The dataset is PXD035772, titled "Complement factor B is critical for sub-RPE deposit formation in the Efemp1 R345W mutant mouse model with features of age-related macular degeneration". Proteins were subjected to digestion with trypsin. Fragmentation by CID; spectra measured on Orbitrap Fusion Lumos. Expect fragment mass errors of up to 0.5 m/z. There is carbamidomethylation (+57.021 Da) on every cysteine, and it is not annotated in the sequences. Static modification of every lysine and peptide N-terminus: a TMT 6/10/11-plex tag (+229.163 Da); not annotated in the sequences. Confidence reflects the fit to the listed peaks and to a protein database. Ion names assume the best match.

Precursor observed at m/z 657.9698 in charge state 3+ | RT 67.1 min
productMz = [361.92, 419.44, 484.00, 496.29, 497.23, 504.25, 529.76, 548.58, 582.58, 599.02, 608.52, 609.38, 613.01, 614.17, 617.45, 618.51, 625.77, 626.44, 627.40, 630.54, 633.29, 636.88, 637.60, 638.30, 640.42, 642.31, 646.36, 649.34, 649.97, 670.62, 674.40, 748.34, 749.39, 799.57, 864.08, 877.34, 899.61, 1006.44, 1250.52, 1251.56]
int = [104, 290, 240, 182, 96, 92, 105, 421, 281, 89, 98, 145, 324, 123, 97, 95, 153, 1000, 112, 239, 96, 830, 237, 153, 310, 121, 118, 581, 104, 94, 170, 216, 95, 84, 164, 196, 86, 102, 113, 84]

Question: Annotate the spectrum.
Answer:
  504.25 y4
  633.29 y5 +E
  748.34 y6 +D
  877.34 y7 +E
  1006.44 y8 +E
  1250.52 y10 +DE
  625.77 y10++
  496.29 b2 +EH
  609.38 b3 +L
  361.92 b4++ +L
  419.44 b5++ +D
  484.00 b6++ +E
  548.58 b7++ +E
  613.01 b8++ +E
  670.62 b9++ +D
  799.57 b11++ +EE
  864.08 b12++ +E
  899.61 b13++ +A
  749.39 y6 isotope
  1251.56 y10 isotope

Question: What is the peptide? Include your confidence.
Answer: EHLLDEEEDEEEAR - very strong, 99%

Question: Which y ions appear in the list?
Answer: y4, y5, y6, y7, y8 and y10.

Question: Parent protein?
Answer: WD repeat-containing protein 7 (Wdr7, Q920I9), residues 756 to 769.